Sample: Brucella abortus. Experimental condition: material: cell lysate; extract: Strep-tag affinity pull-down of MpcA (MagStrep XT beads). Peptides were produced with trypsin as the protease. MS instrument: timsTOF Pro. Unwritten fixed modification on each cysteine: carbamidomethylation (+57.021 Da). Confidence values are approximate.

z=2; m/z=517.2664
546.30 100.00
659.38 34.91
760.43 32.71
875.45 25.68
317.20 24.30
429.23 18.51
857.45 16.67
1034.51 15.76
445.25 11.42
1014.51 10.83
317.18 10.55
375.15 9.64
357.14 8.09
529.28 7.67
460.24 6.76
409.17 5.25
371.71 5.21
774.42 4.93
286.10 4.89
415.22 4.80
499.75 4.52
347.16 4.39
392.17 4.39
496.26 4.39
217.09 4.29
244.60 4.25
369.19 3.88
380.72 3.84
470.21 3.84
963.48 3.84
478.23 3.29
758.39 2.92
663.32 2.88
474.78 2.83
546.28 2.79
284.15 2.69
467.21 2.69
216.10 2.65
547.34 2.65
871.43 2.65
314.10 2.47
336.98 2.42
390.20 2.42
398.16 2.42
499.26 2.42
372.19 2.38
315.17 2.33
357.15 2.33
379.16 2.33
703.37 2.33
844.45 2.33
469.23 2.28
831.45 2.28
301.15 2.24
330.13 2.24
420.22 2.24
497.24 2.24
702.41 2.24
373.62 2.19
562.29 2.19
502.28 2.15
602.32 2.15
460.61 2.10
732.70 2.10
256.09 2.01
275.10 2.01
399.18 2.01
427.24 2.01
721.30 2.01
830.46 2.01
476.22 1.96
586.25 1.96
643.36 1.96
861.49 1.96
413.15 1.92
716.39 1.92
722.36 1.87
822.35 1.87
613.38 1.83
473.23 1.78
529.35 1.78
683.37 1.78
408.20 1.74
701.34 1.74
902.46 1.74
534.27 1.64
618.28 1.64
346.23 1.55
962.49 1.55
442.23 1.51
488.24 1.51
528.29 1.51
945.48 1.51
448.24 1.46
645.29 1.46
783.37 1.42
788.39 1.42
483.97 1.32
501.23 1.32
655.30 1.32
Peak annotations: {"y3 +AAR": 317.20, "y4 +Q": 445.25, "y5 +T": 546.30, "y6 +I": 659.38, "y7 +T": 760.43, "y7^2": 380.72, "y8 +D": 875.45, "y9 +S": 962.49, "b4": 375.15, "b5 +I": 488.24, "b8 +TQA": 788.39, "y4-H2O": 427.24, "y5-H2O": 528.29, "y5-NH3": 529.28, "y7-H2O^2": 371.71, "y8-H2O": 857.45, "y8-H2O^2": 429.23, "y9-NH3": 945.48, "y9-NH3^2": 473.23, "b4-H2O": 357.14, "a4": 347.16, "a5": 460.24, "int. TQA": 301.15, "int. TQAA": 372.19}
Ranking:
#1 ASDTITQAAR - 99%
Mods: none
Molecular formula: C41H72N14O17
Calculated monoisotopic mass: 1032.5200 Da
Error: -1.7 ppm
Share of listed intensity explained: 60%
Backbone bonds with an ion: 8 of 9
Residues the ladder does not order: A9-R10